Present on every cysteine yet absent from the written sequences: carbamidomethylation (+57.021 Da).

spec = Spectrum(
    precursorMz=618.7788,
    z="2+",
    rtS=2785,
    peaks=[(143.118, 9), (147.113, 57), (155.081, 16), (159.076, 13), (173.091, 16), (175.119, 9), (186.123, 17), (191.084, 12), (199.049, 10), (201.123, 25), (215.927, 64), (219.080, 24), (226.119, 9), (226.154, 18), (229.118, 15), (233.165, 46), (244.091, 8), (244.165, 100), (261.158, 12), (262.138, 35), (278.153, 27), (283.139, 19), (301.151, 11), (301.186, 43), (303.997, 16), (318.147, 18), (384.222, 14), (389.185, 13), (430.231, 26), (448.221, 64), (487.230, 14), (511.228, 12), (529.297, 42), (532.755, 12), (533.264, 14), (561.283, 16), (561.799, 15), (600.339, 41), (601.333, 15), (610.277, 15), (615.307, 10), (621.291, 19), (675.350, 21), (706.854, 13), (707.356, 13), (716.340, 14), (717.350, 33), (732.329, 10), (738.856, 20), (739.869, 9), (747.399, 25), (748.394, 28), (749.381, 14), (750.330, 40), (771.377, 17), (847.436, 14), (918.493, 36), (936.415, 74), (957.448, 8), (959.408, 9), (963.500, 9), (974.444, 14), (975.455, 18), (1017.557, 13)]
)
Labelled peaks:
mz,ion
147.113,y1
278.153,y2
283.139,b3-18
301.151,b3
389.185,y3-18
487.230,b4
532.755,y8(2+)
621.291,y5
732.329,y6-18
750.330,y6
936.415,y7
959.408,b8
Proposed peptide: DGKWEVDEMK
Chance of being right: 0.90
Molecular formula: C53H81N13O19S | Error: -5.0 ppm | Protein's organism: Bos taurus | Neutral mass: 1235.543 Da

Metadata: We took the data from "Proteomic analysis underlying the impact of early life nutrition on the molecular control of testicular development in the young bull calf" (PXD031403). The sample comes from Bos taurus. Recorded for this sample: material: testes parenchyma. The protease used was trypsin. Peptides were fragmented with HCD and the spectra were recorded on Q Exactive.